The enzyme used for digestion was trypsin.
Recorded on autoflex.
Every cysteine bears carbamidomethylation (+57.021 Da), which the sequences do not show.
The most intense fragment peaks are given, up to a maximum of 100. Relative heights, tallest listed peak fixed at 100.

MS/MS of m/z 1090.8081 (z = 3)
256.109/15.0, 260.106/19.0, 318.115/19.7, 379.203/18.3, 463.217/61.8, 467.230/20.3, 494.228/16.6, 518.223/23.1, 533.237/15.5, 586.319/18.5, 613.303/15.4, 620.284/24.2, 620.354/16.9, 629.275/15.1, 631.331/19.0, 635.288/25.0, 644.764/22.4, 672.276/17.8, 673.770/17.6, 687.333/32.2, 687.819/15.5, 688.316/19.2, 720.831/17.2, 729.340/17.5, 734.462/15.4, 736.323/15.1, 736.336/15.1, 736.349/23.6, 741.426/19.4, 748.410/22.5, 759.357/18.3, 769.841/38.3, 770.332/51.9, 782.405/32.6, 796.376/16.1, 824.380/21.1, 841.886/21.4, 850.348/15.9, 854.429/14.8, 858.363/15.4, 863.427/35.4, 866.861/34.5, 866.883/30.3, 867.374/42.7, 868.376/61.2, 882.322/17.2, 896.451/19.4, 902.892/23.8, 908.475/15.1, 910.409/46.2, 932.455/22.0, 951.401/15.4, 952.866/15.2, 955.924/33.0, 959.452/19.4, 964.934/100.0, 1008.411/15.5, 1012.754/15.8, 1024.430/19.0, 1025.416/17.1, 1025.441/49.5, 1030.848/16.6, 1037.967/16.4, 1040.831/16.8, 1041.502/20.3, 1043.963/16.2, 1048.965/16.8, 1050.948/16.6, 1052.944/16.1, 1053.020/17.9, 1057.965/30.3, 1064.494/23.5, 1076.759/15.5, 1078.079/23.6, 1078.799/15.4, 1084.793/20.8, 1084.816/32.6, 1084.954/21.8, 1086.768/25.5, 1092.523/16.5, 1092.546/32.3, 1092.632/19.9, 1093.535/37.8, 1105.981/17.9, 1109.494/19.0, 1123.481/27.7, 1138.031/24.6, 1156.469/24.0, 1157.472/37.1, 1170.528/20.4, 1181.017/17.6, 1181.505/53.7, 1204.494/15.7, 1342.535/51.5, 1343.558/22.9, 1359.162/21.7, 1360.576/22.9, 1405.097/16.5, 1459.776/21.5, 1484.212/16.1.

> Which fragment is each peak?
463.217 = y3 +QCR | 635.288 = y5 +TA | 736.336 = y6 +T | 910.409 = y8 +SS | 1025.441 = y9 +D | 1156.469 = y10 +M | 1342.535 = y11 +W | 769.841 = y13^2+ +PV | 1050.948 = y18^2+ | 1204.494 = y20^2+ +CF | 379.203 = b3 +LHQ | 620.354 = b5 +QL | 748.410 = b6 +Q | 863.427 = b7 +D | 1170.528 = b9 +CF | 629.275 = b10^2+ +S | 729.340 = b12^2+ +IS | 866.883 = b14^2+ +DC | 964.934 = b16^2+ +PV | 1057.965 = b17^2+ +W | 1123.481 = b18^2+ +M | 1181.017 = b19^2+ +D | 1008.411 = y9-NH3 | 620.284 = b10-H2O^2+ | 720.831 = b12-NH3^2+ | 858.363 = b14-NH3^2+ | 955.924 = b16-H2O^2+ | 1048.965 = b17-H2O^2+ | 1360.576 = b23-NH3^2+ | 1084.793 = precursor-H2O^3+

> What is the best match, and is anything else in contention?
LHQQLQDCFSISDCPVWMDSSTTAQCR
Probability correct: 99%

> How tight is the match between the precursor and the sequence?
m/z (calc) = 1090.8072; error = +0.8 ppm.

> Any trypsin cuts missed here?
It has none.

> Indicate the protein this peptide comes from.
Xylulose kinase (XYLB, O75191), residues 121 to 147.

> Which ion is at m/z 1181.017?
At m/z 1181.017: b19^2+, corresponding to the first 19 residues (LHQQLQDCFSISDCPVWMD), charge 2+.